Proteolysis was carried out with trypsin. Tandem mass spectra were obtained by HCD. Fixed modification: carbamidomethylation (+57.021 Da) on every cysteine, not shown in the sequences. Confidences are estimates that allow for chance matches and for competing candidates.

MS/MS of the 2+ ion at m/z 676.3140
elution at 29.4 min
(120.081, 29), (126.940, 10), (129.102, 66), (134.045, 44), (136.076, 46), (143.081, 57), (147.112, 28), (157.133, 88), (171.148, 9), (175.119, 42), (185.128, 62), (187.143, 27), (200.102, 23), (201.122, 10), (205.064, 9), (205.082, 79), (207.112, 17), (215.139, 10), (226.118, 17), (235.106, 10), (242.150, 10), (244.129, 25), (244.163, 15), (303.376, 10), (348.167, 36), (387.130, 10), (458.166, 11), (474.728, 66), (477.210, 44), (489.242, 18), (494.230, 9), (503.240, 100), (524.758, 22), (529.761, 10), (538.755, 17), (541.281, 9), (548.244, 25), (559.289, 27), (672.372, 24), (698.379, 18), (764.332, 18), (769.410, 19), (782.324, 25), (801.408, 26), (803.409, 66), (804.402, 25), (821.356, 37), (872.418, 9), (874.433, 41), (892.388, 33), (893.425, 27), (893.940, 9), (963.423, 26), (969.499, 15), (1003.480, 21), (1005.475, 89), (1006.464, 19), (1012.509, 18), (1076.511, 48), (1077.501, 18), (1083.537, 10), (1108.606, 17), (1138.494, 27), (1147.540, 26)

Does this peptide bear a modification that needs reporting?
Yes, it bears oxidation on M8.

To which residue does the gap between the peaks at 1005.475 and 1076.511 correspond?
A difference of 71.036 is observed; it matches alanine (A), residue mass 71.037.

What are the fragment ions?
134.045 (y1) | 157.133 (a2) | 185.128 (b2) | 200.102 (int(GAA)) | 205.082 (y2) | 474.728 (b8++) | 494.230 (b9-H2O++) | 503.240 (b9++) | 529.761 (b10-H2O++) | 538.755 (b10++) | 541.281 (b5-H2O) | 559.289 (b5) | 672.372 (b6) | 801.408 (b7) | 1005.475 (b9) | 1012.509 (b10-CH4SO) | 1076.511 (b10) | 1147.540 (b11)

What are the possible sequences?
1. AIDKMIEM(ox)GAAAD [99%]

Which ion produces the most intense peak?
The peak at m/z 503.240 is assigned to b9++, which represents the first 9 residues (AIDKMIEMG), charge 2+.